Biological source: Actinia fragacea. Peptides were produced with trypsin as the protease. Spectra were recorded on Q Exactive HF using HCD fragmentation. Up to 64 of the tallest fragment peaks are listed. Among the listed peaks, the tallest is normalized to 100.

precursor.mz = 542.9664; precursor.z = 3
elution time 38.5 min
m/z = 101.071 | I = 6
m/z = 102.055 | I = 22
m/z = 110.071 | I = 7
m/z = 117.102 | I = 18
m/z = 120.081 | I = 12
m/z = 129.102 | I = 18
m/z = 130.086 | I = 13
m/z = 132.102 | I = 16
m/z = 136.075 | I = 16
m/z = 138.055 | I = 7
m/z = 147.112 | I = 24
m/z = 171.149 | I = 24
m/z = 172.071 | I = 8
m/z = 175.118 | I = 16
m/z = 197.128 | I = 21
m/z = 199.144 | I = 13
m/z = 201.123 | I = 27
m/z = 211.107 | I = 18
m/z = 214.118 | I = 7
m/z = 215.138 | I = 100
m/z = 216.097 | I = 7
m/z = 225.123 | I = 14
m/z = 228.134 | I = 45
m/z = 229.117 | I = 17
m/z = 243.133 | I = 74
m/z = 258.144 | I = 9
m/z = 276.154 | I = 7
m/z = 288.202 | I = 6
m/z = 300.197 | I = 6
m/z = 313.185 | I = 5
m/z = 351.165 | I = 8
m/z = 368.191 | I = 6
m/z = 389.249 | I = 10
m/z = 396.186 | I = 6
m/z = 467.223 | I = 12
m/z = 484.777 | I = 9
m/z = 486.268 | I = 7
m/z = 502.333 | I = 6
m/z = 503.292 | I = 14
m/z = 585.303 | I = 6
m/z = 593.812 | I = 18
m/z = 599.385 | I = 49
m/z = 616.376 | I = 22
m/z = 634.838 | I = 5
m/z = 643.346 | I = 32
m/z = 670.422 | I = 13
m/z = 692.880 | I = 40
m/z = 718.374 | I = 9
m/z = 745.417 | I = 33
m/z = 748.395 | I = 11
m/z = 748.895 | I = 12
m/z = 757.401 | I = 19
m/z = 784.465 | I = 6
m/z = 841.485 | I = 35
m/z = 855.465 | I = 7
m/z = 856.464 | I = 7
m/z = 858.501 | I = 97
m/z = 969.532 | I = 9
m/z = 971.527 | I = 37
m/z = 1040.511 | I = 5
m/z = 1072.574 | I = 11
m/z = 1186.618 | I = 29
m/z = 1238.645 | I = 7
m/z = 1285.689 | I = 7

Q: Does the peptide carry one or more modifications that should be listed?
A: No, there is none to report.

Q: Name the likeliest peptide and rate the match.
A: IEVVNTPRPPTFEK
Est. probability: 99%

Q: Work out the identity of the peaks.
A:
147.112 y1
276.154 y2
718.374 y6
971.527 y8
486.268 y8++
1072.574 y9
1186.618 y10
593.812 y10++
1285.689 y11
643.346 y11++
692.880 y12++
757.401 y13++
243.133 b2
129.102 y1-H2O
130.086 y1-NH3
258.144 y2-H2O
856.464 y7-H2O
585.303 y10-NH3++
634.838 y11-NH3++
748.395 y13-H2O++
748.895 y13-NH3++
225.123 b2-H2O
215.138 a2
171.149 internal VV-CO
199.144 internal VV
201.123 internal EV-CO
211.107 internal EV-H2O
214.118 internal VN
216.097 internal NT
229.117 internal EV
313.185 internal VVN
102.055 imm. E
120.081 imm. F
Likely interfering peptide: ELGNAPLTIR (2+), giving y1 175.118, y2 288.202, y3 389.249, y4 502.333, y5 599.385, y6 670.422, y7 784.465, y8 841.485